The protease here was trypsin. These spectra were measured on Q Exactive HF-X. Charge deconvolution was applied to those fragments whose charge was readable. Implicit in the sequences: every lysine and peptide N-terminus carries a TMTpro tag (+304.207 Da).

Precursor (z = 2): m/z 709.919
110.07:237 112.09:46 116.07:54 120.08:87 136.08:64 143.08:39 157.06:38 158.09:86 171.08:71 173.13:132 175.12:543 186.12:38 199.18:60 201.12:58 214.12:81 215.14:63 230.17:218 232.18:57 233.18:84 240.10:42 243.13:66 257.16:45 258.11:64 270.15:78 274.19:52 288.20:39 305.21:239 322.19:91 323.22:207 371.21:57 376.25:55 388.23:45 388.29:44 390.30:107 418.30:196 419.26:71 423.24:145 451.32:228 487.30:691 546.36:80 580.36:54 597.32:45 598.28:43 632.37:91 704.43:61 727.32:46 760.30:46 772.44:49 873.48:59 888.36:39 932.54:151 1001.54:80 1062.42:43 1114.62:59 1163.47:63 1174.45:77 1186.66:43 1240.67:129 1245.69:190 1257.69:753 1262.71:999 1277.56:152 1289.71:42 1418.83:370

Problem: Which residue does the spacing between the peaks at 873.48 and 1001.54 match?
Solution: The match is glutamine (Q): gap 128.06, residue mass 128.06.

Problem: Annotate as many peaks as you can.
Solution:
175.12,y1
274.19,y2
388.23,y3
487.30,y4
772.44,y7
873.48,y8
1001.54,y9
418.30,b1
546.36,b2
704.43,b4
932.54,b6
158.09,y1-17
257.16,y2-17
371.21,y3-17
390.30,a1
1418.83,parent
112.09,immonium R-17
305.21,intact tag

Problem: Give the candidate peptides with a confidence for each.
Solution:
- LQTGLDVNVR [99%]